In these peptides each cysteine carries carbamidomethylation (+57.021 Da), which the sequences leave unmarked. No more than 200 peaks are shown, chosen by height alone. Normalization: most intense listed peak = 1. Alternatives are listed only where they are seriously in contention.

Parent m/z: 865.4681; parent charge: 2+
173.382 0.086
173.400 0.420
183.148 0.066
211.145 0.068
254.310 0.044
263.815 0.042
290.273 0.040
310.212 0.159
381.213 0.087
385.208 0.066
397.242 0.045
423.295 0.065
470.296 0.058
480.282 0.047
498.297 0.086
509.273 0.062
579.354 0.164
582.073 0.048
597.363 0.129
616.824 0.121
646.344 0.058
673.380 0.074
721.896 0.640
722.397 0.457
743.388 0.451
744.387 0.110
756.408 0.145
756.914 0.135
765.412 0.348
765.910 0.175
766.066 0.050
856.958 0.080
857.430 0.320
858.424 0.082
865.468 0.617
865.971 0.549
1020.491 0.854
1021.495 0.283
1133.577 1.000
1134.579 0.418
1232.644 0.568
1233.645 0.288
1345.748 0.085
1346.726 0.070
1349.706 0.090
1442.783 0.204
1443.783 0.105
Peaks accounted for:
m/z 183.148: int. PI-CO
m/z 211.145: int. PI
m/z 310.212: int. PIV
m/z 381.213: y3
m/z 385.208: b4
m/z 423.295: int. PIVI
m/z 470.296: a5
m/z 480.282: b5-H2O
m/z 498.297: b5
m/z 509.273: y4
m/z 579.354: b6-H2O
m/z 597.363: b6
m/z 616.824: y10++
m/z 721.896: y12++
m/z 722.397: y12++ iso1
m/z 743.388: y6
m/z 744.387: y6 iso1
m/z 756.408: y13-H2O++
m/z 756.914: y13-H2O++ iso1
m/z 765.412: y13++
m/z 765.910: y13++ iso1
m/z 856.958: precursor-NH3++
m/z 857.430: y7
m/z 865.468: precursor++
m/z 865.971: precursor++ iso1
m/z 1020.491: y8
m/z 1021.495: y8 iso1
m/z 1133.577: y9
m/z 1134.579: y9 iso1
m/z 1232.644: y10
m/z 1233.645: y10 iso1
m/z 1442.783: y12
m/z 1443.783: y12 iso1
Interpretation: LSSPIVIYNPHQFSK
Confidence in the match: 0.99
Runners-up: n/a
Modified residues: none | Calculated mass: 1728.9199 Da | Mass error: +1.0 ppm | Protein: Lycopene cyclase domain-containing protein (FEAC_05490, A0A0D8FX56) | Residues: 54-68 | Protein's organism: Ferrimicrobium acidiphilum | Precursor neutral mass: 1728.922 Da

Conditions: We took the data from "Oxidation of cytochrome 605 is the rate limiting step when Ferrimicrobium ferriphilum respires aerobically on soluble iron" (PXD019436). This one is from Ferrimicrobium acidiphilum DSM 19497. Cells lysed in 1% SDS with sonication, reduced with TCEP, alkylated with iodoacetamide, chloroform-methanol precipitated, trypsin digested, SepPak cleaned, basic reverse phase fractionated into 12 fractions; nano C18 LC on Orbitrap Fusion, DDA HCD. Conditions of this sample: run type: fraction series; strain: DSM 19497; material: cells; fraction: basic reverse phase fraction 02. Protease for the digest: trypsin. Instrument: Orbitrap Fusion; fragmentation: HCD.